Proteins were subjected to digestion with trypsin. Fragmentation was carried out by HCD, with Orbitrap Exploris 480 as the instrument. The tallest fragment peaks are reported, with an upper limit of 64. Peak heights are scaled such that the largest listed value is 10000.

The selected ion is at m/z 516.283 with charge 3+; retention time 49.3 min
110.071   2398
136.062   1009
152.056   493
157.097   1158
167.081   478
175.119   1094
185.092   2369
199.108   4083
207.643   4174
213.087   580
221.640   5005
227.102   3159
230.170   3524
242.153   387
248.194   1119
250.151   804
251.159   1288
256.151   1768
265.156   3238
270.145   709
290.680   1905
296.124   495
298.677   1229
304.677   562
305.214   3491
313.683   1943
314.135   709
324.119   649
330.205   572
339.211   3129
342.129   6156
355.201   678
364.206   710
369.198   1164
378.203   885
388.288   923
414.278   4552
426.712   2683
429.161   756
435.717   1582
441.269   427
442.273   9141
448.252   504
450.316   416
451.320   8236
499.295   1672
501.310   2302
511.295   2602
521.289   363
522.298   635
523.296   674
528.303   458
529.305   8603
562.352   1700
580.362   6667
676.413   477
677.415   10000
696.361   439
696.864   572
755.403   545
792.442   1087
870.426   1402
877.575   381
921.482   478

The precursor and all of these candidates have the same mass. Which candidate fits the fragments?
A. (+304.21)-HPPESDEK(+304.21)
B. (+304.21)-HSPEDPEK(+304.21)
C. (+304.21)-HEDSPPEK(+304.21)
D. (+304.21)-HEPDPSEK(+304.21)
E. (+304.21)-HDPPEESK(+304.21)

Choice B, (+304.21)-HSPEDPEK(+304.21). Per candidate, the matched b and y ions number 5 for A, 15 for B, 9 for C, 5 for D and 3 for E.

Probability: 0.99
Peak identities: 110.07: H immonium | 157.10: internal-SP-CO | 167.08: internal-SP-H2O | 185.09: internal-SP | 199.11: internal-PE-CO | 213.09: internal-DP | 221.64: b1^2+ | 227.10: internal-PE | 256.15: b2-H2O^2+ | 265.16: b2^2+ | 296.12: internal-SPE-H2O | 304.68: b3-H2O^2+ | 305.21: cleaved tag | 313.68: b3^2+ | 314.14: internal-SPE | 324.12: internal-PED-H2O | 330.21: y3-H2O^2+ | 339.21: y3^2+ | 342.13: internal-PED | 369.20: b4-H2O^2+ | 378.20: b4^2+ | 414.28: a1 | 426.71: b5-H2O^2+ | 429.16: internal-SPED | 435.72: b5^2+ | 442.27: b1 | 451.32: y1 | 501.31: a2 | 511.30: b2-H2O | 529.31: b2 | 562.35: y2-H2O | 580.36: y2 | 677.42: y3 | 755.40: b4 | 792.44: y4 | 870.43: b5 | 921.48: y5